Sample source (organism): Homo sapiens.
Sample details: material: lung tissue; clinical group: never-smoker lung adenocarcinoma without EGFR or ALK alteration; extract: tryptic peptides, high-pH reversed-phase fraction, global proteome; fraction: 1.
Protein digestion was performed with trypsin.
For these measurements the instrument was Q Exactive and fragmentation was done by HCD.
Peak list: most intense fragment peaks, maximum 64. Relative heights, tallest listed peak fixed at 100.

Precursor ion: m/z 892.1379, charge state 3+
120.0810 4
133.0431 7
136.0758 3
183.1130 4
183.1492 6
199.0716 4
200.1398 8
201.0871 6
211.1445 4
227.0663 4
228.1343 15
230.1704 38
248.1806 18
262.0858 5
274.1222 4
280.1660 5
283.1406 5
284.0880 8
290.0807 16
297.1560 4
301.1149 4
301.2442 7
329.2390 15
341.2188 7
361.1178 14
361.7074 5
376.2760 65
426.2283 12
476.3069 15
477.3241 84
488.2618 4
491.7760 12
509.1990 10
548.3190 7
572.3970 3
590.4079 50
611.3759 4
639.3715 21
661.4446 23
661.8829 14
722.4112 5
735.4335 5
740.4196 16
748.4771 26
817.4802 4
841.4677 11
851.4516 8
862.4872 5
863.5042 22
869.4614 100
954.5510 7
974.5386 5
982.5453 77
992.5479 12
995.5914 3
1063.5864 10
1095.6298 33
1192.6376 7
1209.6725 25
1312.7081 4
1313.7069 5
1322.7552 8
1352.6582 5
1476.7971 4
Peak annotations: 376.2760 [y1 +K[TMT6plex]], 477.3241 [y2 +T], 590.4079 [y3 +L], 661.4446 [y4 +A], 748.4771 [y5 +S], 863.5042 [y6 +D], 992.5479 [y7 +E], 1063.5864 [y8 +A], 1192.6376 [y9 +E], 1352.6582 [y10 +C[Carbamidomethyl]], 329.2390 [b1 +[TMT6plex]-V], 476.3069 [b2 +F], 639.3715 [b3 +Y], 740.4196 [b4 +T], 869.4614 [b5 +E], 982.5453 [b6 +L], 1095.6298 [b7 +L], 1209.6725 [b8 +N], 1322.7552 [b9 +L], 572.3970 [y3-18], 974.5386 [y7-18], 488.2618 [y7-17^2], 722.4112 [b4-18], 851.4516 [b5-18], 301.2442 [a1], 611.3759 [a3], 841.4677 [a5], 954.5510 [a6], 200.1398 [internal-LN-28], 201.0871 [internal-EA], 228.1343 [internal-LN], 262.0858 [internal-C[Carbamidomethyl]E-28], 274.1222 [internal-LC[Carbamidomethyl]], 290.0807 [internal-C[Carbamidomethyl]E], 341.2188 [internal-LLN], 361.1178 [internal-C[Carbamidomethyl]EA], 120.0810 [immonium F], 133.0431 [immonium C(cam)], 136.0758 [immonium Y], 230.1704 [whole tag]
Putative peptide: [TMT6plex]-VFYTELLNLC[Carbamidomethyl]EAEDSALTK[TMT6plex], probability 0.99
Modifications: a TMT 6/10/11-plex tag on the N-terminus, carbamidomethylation on C10 and a TMT 6/10/11-plex tag on K19
Chemical formula: C114[13C]8H194N24[15N]2O38S
Theoretical neutral mass: 2673.3977 Da
Share of listed intensity explained: 84%
Backbone bonds with an ion: 18 of 18
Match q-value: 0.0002
Source protein: Transformation/transcription domain-associated protein (TRRAP, Q9Y4A5)
Precursor neutral mass: 2673.392 Da